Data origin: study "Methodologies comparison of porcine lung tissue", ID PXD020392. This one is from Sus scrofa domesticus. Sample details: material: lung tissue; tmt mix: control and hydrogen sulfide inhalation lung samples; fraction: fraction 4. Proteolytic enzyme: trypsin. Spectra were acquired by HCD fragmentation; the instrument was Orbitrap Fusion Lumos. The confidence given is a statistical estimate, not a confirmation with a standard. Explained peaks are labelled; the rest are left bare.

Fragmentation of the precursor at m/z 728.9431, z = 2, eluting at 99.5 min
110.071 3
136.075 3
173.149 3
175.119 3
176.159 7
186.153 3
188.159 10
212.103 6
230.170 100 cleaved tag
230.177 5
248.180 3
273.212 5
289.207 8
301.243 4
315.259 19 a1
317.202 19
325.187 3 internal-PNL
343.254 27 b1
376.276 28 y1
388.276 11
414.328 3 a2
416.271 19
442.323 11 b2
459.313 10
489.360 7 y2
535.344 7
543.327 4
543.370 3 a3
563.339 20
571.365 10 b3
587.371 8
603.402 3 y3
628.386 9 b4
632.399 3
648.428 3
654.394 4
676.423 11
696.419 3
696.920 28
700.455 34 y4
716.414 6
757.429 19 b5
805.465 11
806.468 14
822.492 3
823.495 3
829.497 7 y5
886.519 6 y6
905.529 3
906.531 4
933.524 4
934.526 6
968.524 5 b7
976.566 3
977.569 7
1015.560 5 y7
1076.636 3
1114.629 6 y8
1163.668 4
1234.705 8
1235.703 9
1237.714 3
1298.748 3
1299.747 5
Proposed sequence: [+229.1629]-IVEGEPNLK[+229.1629], 0.99
PTMs: a TMT 6/10/11-plex tag on the N-terminus and a TMT 6/10/11-plex tag on K9; Chemical formula: C60[13C]8H115N13[15N]2O19; Calculated monoisotopic mass: 1455.8703 Da; Matched intensity: 49%; Bonds covered: 8 of 8; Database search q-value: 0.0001; Precursor neutral mass: 1455.872 Da; Residues whose order the peaks leave open: none